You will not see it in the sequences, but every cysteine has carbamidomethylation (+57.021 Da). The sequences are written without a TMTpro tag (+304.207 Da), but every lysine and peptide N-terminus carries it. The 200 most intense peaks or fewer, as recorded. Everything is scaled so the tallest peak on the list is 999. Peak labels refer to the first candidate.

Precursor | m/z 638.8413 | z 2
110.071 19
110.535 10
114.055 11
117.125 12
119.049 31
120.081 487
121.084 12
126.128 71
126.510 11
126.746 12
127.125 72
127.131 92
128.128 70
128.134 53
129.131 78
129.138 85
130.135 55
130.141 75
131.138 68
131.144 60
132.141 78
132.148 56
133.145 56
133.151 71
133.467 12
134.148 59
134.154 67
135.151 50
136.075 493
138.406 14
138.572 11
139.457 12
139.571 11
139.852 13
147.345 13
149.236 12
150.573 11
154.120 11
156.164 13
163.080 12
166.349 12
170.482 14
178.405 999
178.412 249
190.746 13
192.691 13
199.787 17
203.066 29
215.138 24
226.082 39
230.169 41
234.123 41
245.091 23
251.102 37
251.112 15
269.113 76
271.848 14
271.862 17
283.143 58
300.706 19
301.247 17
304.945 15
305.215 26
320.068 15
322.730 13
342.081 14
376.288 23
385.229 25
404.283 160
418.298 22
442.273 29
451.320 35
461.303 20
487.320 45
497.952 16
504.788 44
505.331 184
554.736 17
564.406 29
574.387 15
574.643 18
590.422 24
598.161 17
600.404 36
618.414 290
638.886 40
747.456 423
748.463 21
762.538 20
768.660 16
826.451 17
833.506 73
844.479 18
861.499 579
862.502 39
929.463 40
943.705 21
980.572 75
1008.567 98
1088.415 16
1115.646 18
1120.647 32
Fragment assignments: 269.113 is y2 +YS, 404.283 is b1 +V, 505.331 is b2 +T, 618.414 is b3 +L, 747.456 is b4 +E, 861.499 is b5 +N, 1008.567 is b6 +F, 251.102 is y2-H2O, 487.320 is b2-H2O, 600.404 is b3-H2O, 844.479 is b5-NH3, 376.288 is a1, 590.422 is a3, 833.506 is a5, 980.572 is a6, 215.138 is internal TL, 120.081 is imm F, 136.075 is imm Y, 305.215 is tag ion, 126.128 is reporter, 127.125 is reporter, 127.131 is reporter, 128.128 is reporter, 128.134 is reporter, 129.131 is reporter, 129.138 is reporter, 130.135 is reporter, 130.141 is reporter, 131.138 is reporter, 131.144 is reporter, 132.141 is reporter, 132.148 is reporter, 133.145 is reporter, 133.151 is reporter, 134.148 is reporter, 134.154 is reporter, 135.151 is reporter, 121.084 is imm F iso1, 748.463 is b4 iso1, 862.502 is b5 iso1
Leading candidate: VTLENFYS
Certainty: 98%
Monoisotopic mass: 1275.6672 Da
Share of listed intensity explained: 65%
Cleavages seen: 6 of 7
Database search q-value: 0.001
Protein: Serine/threonine-protein kinase 38 (STK38, Q15208)
Protein's organism: Homo sapiens
Observed mass: 1275.668 Da
Stretches of unproven order: Y7-S8

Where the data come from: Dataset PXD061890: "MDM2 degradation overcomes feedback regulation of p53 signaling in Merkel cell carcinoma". Sample organism: Homo sapiens. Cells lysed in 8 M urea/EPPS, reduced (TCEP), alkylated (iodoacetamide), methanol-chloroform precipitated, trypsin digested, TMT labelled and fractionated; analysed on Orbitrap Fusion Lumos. Peptides were produced with trypsin as the protease. Fragment spectra were generated by HCD and measured on Orbitrap Fusion Lumos.